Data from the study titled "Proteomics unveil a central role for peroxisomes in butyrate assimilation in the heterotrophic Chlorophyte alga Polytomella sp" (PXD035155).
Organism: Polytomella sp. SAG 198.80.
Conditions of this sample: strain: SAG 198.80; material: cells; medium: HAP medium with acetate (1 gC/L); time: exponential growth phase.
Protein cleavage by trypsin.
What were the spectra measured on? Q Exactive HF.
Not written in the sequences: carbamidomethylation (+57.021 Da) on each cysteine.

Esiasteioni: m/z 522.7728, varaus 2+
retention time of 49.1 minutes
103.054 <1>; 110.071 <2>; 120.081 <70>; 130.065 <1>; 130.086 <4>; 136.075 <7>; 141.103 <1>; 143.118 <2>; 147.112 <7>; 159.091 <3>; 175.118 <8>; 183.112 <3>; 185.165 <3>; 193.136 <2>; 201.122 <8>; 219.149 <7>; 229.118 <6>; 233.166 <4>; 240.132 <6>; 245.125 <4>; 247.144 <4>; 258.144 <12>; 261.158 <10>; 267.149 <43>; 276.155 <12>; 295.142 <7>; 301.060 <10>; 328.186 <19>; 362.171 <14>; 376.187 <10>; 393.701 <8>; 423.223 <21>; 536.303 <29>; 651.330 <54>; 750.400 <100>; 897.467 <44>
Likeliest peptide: FFVDLFEK (confidence 99%)
Modifications: none
Formula: C53H73N9O13
Monoisotopic mass: 1043.5328 Da
Precursor error: -1.7 ppm
Bond coverage: 7 of 7
Protein match: S1 motif domain-containing protein (PPAR00522_LOCUS9000, A0A7S0UUT8)
Position in protein: 766-773
Observed mass: 1043.531 Da
What each peak is: 120.08 imm(F), 130.09 y1-17, 147.11 y1, 201.12 internal DL-28, 219.15 internal FV-28, 229.12 internal DL, 233.17 internal LF-28, 247.14 internal FV, 258.14 y2-18, 261.16 internal LF, 267.15 a2, 276.16 y2, 295.14 b2, 328.19 internal VDL, 362.17 internal FVD, 376.19 internal DLF, 423.22 y3, 536.30 y4, 651.33 y5, 750.40 y6, 897.47 y7